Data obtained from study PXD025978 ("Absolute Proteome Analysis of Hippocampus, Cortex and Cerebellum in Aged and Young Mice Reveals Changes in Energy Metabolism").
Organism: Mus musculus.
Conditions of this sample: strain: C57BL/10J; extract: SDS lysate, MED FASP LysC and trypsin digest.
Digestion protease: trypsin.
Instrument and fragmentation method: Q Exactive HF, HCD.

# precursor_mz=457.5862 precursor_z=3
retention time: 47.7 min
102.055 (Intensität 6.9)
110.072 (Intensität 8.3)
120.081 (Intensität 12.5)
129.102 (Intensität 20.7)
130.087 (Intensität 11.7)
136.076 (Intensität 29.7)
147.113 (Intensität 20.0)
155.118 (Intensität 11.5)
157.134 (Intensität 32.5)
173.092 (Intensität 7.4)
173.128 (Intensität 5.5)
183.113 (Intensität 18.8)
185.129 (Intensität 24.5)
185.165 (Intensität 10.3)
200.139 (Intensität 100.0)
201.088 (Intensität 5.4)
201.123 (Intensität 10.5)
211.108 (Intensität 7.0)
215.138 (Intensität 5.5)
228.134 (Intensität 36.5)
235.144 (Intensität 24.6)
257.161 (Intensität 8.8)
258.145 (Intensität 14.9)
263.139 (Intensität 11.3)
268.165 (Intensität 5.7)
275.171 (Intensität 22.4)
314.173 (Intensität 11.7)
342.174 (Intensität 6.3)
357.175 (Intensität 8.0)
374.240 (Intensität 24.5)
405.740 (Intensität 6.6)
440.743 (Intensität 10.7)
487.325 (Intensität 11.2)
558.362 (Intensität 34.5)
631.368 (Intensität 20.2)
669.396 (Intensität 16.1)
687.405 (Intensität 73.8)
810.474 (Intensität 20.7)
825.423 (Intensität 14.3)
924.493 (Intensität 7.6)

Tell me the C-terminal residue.
Lysine, i.e. K.

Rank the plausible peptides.
ALVYVENAHVAGK, probability 99%

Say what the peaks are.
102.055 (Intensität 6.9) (imm. E)
110.072 (Intensität 8.3) (imm. H)
120.081 (Intensität 12.5) (none)
129.102 (Intensität 20.7) (y1-18)
130.087 (Intensität 11.7) (y1-17)
136.076 (Intensität 29.7) (imm. Y)
147.113 (Intensität 20.0) (y1)
155.118 (Intensität 11.5) (none)
157.134 (Intensität 32.5) (a2)
173.092 (Intensität 7.4) (none)
173.128 (Intensität 5.5) (none)
183.113 (Intensität 18.8) (none)
185.129 (Intensität 24.5) (b2)
185.165 (Intensität 10.3) (none)
200.139 (Intensität 100.0) (none)
201.088 (Intensität 5.4) (none)
201.123 (Intensität 10.5) (none)
211.108 (Intensität 7.0) (none)
215.138 (Intensität 5.5) (none)
228.134 (Intensität 36.5) (VAG internal)
235.144 (Intensität 24.6) (none)
257.161 (Intensität 8.8) (y3-18)
258.145 (Intensität 14.9) (y3-17)
263.139 (Intensität 11.3) (none)
268.165 (Intensität 5.7) (none)
275.171 (Intensität 22.4) (y3)
314.173 (Intensität 11.7) (none)
342.174 (Intensität 6.3) (none)
357.175 (Intensität 8.0) (none)
374.240 (Intensität 24.5) (y4)
405.740 (Intensität 6.6) (none)
440.743 (Intensität 10.7) (none)
487.325 (Intensität 11.2) (none)
558.362 (Intensität 34.5) (none)
631.368 (Intensität 20.2) (none)
669.396 (Intensität 16.1) (none)
687.405 (Intensität 73.8) (none)
810.474 (Intensität 20.7) (none)
825.423 (Intensität 14.3) (y8)
924.493 (Intensität 7.6) (y9)

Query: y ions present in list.
y1, y3, y4, y8 and y9.

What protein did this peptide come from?
Cytoskeleton-associated protein 5 (Ckap5, A2AGT5), residues 72 to 84.

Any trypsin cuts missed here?
No missed cleavages.